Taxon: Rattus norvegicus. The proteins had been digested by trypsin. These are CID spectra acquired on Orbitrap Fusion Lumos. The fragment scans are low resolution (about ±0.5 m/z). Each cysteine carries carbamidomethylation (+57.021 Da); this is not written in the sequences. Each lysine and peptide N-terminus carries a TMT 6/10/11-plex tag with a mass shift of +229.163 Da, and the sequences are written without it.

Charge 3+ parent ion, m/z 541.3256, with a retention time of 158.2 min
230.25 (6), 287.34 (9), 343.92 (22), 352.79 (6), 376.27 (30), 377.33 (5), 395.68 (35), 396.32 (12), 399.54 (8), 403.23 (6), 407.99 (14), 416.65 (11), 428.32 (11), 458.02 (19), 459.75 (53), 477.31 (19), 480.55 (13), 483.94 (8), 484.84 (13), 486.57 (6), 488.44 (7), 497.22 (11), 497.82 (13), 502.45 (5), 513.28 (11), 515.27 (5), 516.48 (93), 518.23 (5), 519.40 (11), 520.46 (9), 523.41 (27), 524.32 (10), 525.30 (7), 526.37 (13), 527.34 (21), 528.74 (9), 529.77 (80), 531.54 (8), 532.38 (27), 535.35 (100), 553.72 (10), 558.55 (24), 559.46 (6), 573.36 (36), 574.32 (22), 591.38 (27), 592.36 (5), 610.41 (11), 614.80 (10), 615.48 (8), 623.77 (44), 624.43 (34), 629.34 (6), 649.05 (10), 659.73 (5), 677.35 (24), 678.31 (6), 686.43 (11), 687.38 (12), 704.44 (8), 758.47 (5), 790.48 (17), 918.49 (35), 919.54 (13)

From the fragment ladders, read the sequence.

The 3+ precursor at m/z 541.3256 corresponds to a neutral mass of 1620.955 Da.

From the C-terminus, the y series, with water plus one proton (19.018) as its origin:
y1 376.27: +357.25 = K(+229.16)
y2 477.31: +101.04 = T
y3 591.38: +114.07 = N
y4 704.44: +113.06 = L/I
From the last y ion to the intact peptide (MH+): 917.52 = residues not identified by this step

With a proton (1.007) as the starting point, the b ladder from the N-terminus reads:
b ion 677.35: +676.34 = residues not identified by this step
b ion 790.48: +113.13 = L/I
b ion 918.49: +128.01 = Q

So far the sequence reads [676.34]LQLNTK, with masses in place of the unread parts. Any L could be I.

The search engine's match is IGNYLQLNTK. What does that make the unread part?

676.34: [+229.1629]-IGNY, 676.375 by calculation
Calculated mass 1620.960 Da; observed 1620.955 Da.

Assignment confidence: 99%
Fragment matches: {"p-H2O 3+": 535.35, "b7 2+": 516.48, "b6 2+": 459.75, "b9 2+": 623.77, "b8 2+": 573.36, "b5 2+": 395.68, "b6": 918.49, "y1": 376.27, "y3": 591.38, "b4": 677.35, "y2": 477.31, "b5": 790.48, "b6 13C": 919.54, "y4-NH3": 687.38, "y4-H2O": 686.43, "y5 2+": 416.65, "b9-H2O 2+": 614.80, "y4": 704.44, "b4 13C": 678.31, "y4 2+": 352.79, "y3 13C": 592.36, "y1 13C": 377.33}